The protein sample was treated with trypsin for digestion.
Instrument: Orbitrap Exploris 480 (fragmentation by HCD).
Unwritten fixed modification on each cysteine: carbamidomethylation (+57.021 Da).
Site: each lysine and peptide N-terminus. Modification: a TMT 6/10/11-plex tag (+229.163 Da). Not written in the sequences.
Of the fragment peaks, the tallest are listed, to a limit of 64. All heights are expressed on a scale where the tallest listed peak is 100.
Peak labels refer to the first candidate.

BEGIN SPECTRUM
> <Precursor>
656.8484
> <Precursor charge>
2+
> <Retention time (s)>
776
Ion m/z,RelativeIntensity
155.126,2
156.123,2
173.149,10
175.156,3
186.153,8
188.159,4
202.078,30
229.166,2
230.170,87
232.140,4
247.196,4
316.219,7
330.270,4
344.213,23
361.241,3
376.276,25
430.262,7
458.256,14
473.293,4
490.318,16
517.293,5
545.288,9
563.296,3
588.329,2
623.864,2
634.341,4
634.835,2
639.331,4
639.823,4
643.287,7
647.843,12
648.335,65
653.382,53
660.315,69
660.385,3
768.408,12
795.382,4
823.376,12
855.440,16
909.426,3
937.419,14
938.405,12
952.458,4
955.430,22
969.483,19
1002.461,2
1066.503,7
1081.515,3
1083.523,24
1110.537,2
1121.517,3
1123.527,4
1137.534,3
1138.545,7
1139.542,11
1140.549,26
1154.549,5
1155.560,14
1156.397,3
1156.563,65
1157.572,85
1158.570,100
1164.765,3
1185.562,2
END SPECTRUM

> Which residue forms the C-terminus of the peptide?
K (lysine).

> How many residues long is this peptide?
Its length is 7 residues.

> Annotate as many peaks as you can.
y1+ 376.28; y2+ 490.32; y3+ 653.38; y4+ 768.41; y5+ 855.44; y6+ 969.48; b1+ 344.21; b2+ 458.26; b3+ 545.29; b4+ 660.32; b5+ 823.38; b6+ 937.42; y2-NH3+ 473.29; y6-NH3+ 952.46; b4-NH3+ 643.29; a1+ 316.22; a2+ 430.26; a3+ 517.29; a5+ 795.38; a6+ 909.43; precursor-H2O++ 647.84; precursor-NH3++ 648.34; tag ion 230.17

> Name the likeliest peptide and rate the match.
NNSDYNK
Estimated probability: 99%